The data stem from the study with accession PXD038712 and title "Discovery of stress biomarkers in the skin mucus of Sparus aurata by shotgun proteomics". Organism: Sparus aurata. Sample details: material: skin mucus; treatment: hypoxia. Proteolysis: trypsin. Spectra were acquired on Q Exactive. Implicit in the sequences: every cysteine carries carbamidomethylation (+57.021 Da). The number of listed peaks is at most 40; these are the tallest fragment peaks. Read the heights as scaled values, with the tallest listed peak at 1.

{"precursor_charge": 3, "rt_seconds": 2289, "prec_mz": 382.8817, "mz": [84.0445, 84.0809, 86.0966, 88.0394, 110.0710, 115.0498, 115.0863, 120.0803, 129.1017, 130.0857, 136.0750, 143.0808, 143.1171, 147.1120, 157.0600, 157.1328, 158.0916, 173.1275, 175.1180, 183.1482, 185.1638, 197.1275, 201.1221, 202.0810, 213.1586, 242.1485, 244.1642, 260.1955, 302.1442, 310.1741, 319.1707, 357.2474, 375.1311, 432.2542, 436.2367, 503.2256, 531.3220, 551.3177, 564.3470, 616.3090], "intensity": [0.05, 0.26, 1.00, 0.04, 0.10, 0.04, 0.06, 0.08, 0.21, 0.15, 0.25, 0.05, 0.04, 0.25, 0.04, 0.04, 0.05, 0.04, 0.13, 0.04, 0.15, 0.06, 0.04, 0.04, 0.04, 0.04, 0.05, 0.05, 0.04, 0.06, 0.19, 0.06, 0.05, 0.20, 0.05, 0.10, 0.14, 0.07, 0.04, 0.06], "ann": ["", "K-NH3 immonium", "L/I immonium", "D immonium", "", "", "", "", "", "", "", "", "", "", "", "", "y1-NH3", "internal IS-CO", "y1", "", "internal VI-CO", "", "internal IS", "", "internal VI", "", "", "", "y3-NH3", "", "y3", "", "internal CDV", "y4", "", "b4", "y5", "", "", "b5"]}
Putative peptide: KCDVIVISGR
Conf.: 0.99
Next best: none
Modifications: only the fixed ones
Calculated monoisotopic mass: 1145.6227 Da
Bond coverage: 5 of 9
From protein: Vigilin (HDLBP, A0A671VJ82)
Protein positions: 950-959
Organism: Sparus aurata
Measured neutral mass: 1145.623 Da
Order not shown by the fragments: K1-V4, S8-G9